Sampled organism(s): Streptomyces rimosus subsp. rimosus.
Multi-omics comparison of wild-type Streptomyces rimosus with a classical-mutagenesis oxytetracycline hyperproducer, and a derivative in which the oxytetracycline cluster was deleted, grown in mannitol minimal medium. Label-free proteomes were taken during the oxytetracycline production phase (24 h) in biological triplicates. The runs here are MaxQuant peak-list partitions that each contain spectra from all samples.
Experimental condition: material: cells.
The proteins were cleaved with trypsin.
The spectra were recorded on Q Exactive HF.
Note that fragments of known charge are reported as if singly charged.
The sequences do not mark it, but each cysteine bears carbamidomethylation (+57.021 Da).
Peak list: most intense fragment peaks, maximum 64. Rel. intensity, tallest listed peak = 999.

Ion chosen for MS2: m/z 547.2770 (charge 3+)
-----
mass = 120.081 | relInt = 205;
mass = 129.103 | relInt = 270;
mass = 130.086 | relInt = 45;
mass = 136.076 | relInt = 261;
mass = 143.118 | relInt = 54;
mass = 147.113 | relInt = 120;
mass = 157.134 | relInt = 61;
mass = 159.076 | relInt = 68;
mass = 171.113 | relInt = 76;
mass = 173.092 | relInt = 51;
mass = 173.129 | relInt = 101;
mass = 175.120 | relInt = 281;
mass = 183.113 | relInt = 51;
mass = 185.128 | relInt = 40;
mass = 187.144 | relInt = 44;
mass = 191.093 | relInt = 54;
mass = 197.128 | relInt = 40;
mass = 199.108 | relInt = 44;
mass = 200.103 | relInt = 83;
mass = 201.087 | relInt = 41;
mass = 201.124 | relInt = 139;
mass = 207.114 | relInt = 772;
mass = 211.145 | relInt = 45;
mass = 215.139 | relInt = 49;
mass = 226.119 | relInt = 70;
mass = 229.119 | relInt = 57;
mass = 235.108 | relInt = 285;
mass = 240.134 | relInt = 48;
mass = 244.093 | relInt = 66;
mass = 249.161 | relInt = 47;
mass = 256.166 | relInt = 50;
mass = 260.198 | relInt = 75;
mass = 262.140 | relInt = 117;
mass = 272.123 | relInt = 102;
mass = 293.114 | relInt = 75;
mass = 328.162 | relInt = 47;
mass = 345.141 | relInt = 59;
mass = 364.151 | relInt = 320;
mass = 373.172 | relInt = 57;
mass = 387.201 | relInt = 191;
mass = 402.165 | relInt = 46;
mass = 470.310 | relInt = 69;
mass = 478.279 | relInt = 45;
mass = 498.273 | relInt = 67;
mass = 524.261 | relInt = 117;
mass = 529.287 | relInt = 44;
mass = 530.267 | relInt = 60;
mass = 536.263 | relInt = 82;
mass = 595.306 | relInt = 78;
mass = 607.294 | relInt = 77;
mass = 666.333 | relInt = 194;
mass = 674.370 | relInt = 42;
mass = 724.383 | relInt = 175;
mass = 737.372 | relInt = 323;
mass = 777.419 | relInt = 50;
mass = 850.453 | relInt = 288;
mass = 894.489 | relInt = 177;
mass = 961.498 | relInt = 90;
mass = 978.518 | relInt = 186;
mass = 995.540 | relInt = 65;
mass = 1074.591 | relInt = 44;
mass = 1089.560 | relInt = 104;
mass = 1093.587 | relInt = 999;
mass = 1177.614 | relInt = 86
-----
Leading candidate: SFEVAQQLAAAHPDR, probability 0.99
Modifications: none
Elemental formula: C71H110N22O23
Share of listed intensity explained: 50%
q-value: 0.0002
Source protein: CDP-glycerol:poly(Glycerophosphate) glycerophosphotransferase (tagF1, A0ABY3Z5T2)
Protein's organism: Streptomyces rimosus
Observed mass: 1638.809 Da
Order not shown by the fragments: S1-F2, A5-Q6, P13-D14
Ion assignments: F immonium (120.081), int(VA-CO) (143.118), int(LA-CO) (157.134), int(VA) (171.113), y1 (175.120), int(LA) (185.128), int(AQ) (200.103), int(EV-CO) (201.124), a2 (207.114), int(EV) (229.119), b2 (235.108), int(LAA) (256.166), int(AQQ) (328.162), b3 (364.151), y3 (387.201), y4 (524.261), y6 (666.333), y7 (737.372), y8 (850.453), y9-NH3 (961.498), y9 (978.518), y10-NH3 (1089.560), y11 (1177.614)